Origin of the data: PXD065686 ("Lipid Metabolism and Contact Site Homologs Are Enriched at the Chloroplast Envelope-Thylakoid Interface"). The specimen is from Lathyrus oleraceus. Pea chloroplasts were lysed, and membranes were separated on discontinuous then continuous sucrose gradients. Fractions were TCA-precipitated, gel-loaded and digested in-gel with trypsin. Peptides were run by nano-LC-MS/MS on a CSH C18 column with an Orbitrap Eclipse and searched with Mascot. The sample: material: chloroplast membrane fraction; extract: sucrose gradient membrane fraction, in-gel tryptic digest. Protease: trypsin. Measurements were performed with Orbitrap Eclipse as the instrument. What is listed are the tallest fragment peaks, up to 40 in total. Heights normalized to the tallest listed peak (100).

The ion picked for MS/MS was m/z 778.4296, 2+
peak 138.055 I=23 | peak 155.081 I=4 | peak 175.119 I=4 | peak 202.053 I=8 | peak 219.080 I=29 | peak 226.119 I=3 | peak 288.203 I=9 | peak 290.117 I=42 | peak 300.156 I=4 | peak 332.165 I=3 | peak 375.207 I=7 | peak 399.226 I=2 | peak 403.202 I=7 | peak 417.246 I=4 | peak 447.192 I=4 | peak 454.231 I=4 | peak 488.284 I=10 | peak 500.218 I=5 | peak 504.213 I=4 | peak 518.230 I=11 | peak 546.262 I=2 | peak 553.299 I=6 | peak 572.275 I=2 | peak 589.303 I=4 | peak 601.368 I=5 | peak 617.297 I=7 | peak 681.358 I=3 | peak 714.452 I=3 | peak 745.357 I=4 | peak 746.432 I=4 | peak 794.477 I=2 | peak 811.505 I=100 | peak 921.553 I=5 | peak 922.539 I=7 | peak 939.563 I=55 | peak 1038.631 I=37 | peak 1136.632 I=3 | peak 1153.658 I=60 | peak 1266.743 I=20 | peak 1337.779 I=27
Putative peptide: AM[Oxidation]ALDVQPLLAEIR
Match confidence: very high, 99%
Elemental formula: C68H118N18O21S
Monoisotopic mass: 1554.8440 Da
Mass error: +0.4 ppm
Backbone bonds with an ion: 12 of 13
Protein match: Protein TRIGALACTOSYLDIACYLGLYCEROL 2 (KIW84_020685, A0A9D5B2Y1)
Taxon: Pisum sativum
Neutral mass: 1554.845 Da
Labelled peaks:
peak 138.055 I=23 [unknown] | peak 155.081 I=4 [b2-CH4SO] | peak 175.119 I=4 [y1] | peak 202.053 I=8 [unknown] | peak 219.080 I=29 [b2] | peak 226.119 I=3 [b3-CH4SO] | peak 288.203 I=9 [y2] | peak 290.117 I=42 [b3] | peak 300.156 I=4 [internal-ALD] | peak 332.165 I=3 [internal-M[Oxidation]AL] | peak 375.207 I=7 [a4] | peak 399.226 I=2 [internal-ALDV] | peak 403.202 I=7 [b4] | peak 417.246 I=4 [y3] | peak 447.192 I=4 [internal-M[Oxidation]ALD] | peak 454.231 I=4 [b5-CH4SO] | peak 488.284 I=10 [y4] | peak 500.218 I=5 [b5-H2O] | peak 504.213 I=4 [unknown] | peak 518.230 I=11 [b5] | peak 546.262 I=2 [unknown] | peak 553.299 I=6 [b6-CH4SO] | peak 572.275 I=2 [unknown] | peak 589.303 I=4 [a6] | peak 601.368 I=5 [y5] | peak 617.297 I=7 [b6] | peak 681.358 I=3 [b7-CH4SO] | peak 714.452 I=3 [y6] | peak 745.357 I=4 [b7] | peak 746.432 I=4 [parent-CH4SO 2+] | peak 794.477 I=2 [y7-NH3] | peak 811.505 I=100 [y7] | peak 921.553 I=5 [y8-H2O] | peak 922.539 I=7 [y8-NH3] | peak 939.563 I=55 [y8] | peak 1038.631 I=37 [y9] | peak 1136.632 I=3 [y10-NH3] | peak 1153.658 I=60 [y10] | peak 1266.743 I=20 [y11] | peak 1337.779 I=27 [y12]